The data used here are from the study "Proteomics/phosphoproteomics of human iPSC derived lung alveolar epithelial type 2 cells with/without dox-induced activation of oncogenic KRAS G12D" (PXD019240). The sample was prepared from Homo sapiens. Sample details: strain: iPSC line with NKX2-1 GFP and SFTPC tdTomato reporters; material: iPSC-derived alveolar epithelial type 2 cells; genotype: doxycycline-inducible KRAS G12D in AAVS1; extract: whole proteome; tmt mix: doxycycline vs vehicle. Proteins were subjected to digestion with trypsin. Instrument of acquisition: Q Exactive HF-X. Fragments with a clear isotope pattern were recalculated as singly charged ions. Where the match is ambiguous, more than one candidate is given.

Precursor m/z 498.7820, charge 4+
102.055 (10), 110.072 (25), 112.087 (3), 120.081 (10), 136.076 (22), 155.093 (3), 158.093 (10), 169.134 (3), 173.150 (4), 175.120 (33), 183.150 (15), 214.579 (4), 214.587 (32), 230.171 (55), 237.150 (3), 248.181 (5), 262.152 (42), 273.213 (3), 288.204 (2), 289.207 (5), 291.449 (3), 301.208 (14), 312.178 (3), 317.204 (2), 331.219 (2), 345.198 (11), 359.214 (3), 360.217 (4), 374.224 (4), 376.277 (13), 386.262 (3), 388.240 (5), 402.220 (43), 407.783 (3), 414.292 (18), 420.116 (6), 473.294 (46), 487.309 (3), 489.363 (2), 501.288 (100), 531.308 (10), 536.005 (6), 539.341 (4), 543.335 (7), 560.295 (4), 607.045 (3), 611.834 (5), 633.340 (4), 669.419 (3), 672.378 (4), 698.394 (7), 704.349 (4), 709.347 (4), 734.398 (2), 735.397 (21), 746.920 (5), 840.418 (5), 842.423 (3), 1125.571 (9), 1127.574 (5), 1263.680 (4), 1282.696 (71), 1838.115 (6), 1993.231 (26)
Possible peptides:
1) (tmt)-DGVPIGYK(tmt)GSTFHR: almost certain, 99%
Explained intensity: 49% | Bond coverage: 8 of 13 | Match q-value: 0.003 | Source protein: Peptidyl-prolyl cis-trans isomerase H (PPIH, O43447) | Organism: Homo sapiens | Observed mass: 1991.099 Da | Stretches of unproven order: P4-Y7, G9-S10, T11-F12
Explained peaks:
y1 175.120
y2 312.178
y4 560.295
y6 704.349
y7^2 531.308
b1 345.198
b2 402.220
b3 501.288
y1-NH3 158.093
y9-H2O 1263.680
a1 317.204
a2 374.224
a3 473.294
imm(H) 110.072
imm(R-NH3) 112.087
imm(F) 120.081
imm(Y) 136.076
tag ion 230.171